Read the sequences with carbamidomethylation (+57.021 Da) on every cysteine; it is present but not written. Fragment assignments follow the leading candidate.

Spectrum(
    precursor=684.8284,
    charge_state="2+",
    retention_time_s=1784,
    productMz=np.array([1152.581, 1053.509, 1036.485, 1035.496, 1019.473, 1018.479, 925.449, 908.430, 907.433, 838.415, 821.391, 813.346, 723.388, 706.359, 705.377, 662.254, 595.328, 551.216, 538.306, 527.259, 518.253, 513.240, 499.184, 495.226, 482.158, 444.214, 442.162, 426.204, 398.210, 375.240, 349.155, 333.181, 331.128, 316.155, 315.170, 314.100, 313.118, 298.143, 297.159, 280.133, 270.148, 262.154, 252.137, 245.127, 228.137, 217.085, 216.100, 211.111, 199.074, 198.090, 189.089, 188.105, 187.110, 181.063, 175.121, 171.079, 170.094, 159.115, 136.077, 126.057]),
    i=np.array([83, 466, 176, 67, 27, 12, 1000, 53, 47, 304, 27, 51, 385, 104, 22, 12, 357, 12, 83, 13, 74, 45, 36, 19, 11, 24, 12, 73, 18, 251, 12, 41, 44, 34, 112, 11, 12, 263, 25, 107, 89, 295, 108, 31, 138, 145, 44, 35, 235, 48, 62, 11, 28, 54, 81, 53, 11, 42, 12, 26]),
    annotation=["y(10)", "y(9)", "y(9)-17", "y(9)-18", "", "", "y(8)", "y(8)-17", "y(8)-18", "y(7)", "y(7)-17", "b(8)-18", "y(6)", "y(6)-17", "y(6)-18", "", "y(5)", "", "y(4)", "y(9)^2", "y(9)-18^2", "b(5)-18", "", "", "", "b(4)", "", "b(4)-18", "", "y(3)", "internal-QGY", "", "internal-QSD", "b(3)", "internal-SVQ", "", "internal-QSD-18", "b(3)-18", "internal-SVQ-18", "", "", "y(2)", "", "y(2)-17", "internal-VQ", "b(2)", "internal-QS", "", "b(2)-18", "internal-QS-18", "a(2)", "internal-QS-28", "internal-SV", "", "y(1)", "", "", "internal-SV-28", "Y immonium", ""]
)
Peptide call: Q[+0.9840]SVQSDQGYISR 0.99
Protein's organism: Homo sapiens; Measured neutral mass: 1367.642 Da; Order taken from the database: Q1-S2

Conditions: Species: Homo sapiens. Proteins were proteolysed with trypsin. Fragmentation by HCD.